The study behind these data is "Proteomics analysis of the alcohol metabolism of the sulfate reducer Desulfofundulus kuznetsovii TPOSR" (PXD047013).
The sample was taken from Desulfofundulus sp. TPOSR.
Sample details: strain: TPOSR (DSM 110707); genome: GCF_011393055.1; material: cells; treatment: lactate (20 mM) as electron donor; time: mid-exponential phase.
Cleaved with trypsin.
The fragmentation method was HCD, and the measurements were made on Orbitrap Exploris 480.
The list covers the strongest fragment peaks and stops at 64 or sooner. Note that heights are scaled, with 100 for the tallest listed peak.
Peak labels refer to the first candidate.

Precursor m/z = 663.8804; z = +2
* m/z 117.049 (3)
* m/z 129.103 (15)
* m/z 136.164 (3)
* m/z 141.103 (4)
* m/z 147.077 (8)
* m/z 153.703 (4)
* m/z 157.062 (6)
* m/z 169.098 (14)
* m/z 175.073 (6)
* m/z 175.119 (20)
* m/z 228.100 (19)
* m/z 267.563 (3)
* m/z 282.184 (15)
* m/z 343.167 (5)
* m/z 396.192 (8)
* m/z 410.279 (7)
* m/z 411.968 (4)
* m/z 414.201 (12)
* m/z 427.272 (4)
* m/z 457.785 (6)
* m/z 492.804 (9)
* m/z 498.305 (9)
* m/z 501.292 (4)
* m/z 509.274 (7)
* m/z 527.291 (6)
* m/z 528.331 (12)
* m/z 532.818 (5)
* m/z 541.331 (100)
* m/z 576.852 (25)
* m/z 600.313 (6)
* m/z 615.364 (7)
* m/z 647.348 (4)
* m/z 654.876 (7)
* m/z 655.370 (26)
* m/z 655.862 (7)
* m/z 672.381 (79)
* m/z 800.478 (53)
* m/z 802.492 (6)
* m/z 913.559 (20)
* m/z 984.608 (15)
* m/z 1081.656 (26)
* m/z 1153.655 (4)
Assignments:
int AP-28: 141.103
a2: 147.077
b2-18: 157.062
int AP: 169.098
b2: 175.073
y1: 175.119
b3-18: 228.100
int PAL: 282.184
b4: 343.167
b5-18: 396.192
int PALK: 410.279
b5: 414.201
y9(2+): 492.804
b6-18: 509.274
b6: 527.291
y4: 528.331
y10-17(2+): 532.818
y10(2+): 541.331
y11(2+): 576.852
y5: 615.364
precursor-18(2+): 654.876
b7: 655.370
y6: 672.381
y7: 800.478
y8: 913.559
y9: 984.608
y10: 1081.656
Top candidate: SSAPALKGSPQKR [secure]
Error: +3.5 ppm | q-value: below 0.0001 | Protein: Small ribosomal subunit protein uS12 (rpsL, A0A1M6LZD3) | Protein positions: 19-31 | Precursor neutral mass: 1325.746 Da | Order taken from the database: P10-K12